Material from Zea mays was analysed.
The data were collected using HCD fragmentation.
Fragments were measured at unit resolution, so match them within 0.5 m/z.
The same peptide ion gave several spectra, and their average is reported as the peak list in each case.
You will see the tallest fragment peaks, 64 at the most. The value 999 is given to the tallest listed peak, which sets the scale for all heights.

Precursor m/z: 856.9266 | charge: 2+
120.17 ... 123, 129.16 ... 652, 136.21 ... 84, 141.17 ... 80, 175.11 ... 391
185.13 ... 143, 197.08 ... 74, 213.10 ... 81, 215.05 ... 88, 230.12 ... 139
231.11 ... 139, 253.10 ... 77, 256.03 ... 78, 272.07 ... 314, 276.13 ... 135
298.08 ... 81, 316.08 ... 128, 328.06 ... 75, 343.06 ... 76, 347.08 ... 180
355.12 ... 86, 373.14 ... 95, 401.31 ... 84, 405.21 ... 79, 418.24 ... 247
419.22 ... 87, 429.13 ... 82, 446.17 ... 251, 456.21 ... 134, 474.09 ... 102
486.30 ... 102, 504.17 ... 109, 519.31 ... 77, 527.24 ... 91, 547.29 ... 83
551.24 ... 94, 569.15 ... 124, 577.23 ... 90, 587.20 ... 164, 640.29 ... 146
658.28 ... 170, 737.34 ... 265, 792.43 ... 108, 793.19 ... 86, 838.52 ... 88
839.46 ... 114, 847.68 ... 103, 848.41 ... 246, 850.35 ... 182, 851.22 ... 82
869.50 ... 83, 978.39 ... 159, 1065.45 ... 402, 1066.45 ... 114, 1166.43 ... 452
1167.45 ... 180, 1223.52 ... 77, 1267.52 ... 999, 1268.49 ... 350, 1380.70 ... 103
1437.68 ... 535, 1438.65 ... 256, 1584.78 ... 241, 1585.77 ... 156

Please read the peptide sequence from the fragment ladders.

Precursor at m/z 856.9266 and 2+, hence neutral mass 1711.839 Da.

y series read C-terminus first; origin at water plus a proton (19.018):
y1 175.11: +156.09 = R
y3 347.08: +171.97 = a gap consistent with A + T, or D + G
y5 577.23: +230.15 = a gap consistent with D + D, or E + T, or M + V
y 737.34: +160.11 = a gap consistent with C + G
y 850.35: +113.01 = L/I
y 978.39: +128.04 = K/Q
y 1065.45: +87.06 = S
y 1166.43: +100.98 = T
y 1267.52: +101.09 = T
y 1380.70: +113.18 = L/I
y 1437.68: +56.98 = G
y 1584.78: +147.10 = F
MH+ exceeds the last y ion by 128.07, corresponding to K/Q

The b ladder begins at 1.007 (a proton) and is read from the N-terminus:
b2 276.13: +275.12 = a gap consistent with F + K/Q, or K/Q + M(+15.99)
b 547.29: +271.16 = a gap consistent with D + R

Together the steps give (K/Q)FGLTTS(K/Q)L[gap 160.11][gap 230.15][gap 171.97]R, with each open stretch written as its mass. Each L may be isoleucine.

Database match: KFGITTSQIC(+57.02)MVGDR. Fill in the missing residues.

160.11 Da is C(+57.02), whose residues add up to 160.031.
230.15 Da is MV, whose residues add up to 230.109.
171.97 Da is GD, whose residues add up to 172.048.
Peptide mass: 1711.839 Da (calculated).

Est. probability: 0.99
Peak annotations: 1267.52 [y_11+] | 1437.68 [y_13+] | 1166.43 [y_10+] | 1065.45 [y_9+] | 175.11 [y_1+] | 1268.49 [y_11+ isotope] | 272.07 [y_2-H2O+] | 737.34 [y_6+] | 1438.65 [y_13+ isotope] | 446.17 [y_4+ or b_4+] | 418.24 [a_4+] | 1584.78 [y_14+] | 850.35 [y_7+] | 347.08 [y_3+] | 1167.45 [y_10+ isotope] | 978.39 [y_8+] | 1585.77 [y_14+ isotope] | 276.13 [b_2+] | 316.08 [b_3-NH3+] | 120.17 [F immonium] | 1066.45 [y_9+ isotope] | 1380.70 [y_12+] | 847.68 [precursor-H2O++] | 577.23 [y_5+] | 547.29 [b_5+] | 429.13 [y_4-NH3+ or b_4-NH3+] | 851.22 [y_7+ isotope] | 519.31 [a_5+]